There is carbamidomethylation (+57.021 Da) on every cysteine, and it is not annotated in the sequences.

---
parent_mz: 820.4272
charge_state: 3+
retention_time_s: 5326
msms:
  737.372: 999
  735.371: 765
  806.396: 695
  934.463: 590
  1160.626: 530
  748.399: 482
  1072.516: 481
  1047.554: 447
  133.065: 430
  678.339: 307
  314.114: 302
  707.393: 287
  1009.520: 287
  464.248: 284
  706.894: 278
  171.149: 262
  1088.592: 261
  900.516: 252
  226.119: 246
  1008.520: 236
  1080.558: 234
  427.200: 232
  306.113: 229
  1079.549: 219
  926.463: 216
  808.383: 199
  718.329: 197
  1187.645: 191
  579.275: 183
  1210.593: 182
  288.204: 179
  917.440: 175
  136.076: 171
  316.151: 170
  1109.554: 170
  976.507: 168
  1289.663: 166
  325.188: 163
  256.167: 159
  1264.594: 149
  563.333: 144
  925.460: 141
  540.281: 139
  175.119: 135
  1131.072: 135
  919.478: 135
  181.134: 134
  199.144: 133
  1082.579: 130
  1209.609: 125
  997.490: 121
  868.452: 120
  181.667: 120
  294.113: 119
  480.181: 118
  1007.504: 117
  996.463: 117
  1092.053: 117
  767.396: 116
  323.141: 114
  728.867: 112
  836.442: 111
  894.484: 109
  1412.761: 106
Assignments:
ion	m/z
y6	735.37
y8 +AI	919.48
y9 +G	976.51
y11 +CQ	1264.59
y21 2+	1131.07
b2 +VV	199.14
b3 +G	256.17
b11	1082.58
b16 2+	806.40
y6-NH3	718.33
y13-NH3 2+	737.37
b2-H2O	181.13
a2	171.15
Best candidate: VVGLDADGKNIICQGAIPSEQFK 90%
Chemical formula: C107H175N29O35S; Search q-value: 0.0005; Residues whose order the peaks leave open: L4-I11, C13-Q14, P18-K23

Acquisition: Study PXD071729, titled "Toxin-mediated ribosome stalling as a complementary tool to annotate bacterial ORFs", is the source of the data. Origin (species): Mycobacterium tuberculosis H37Rv. The proteins were cleaved with trypsin. These spectra were measured on Orbitrap Eclipse.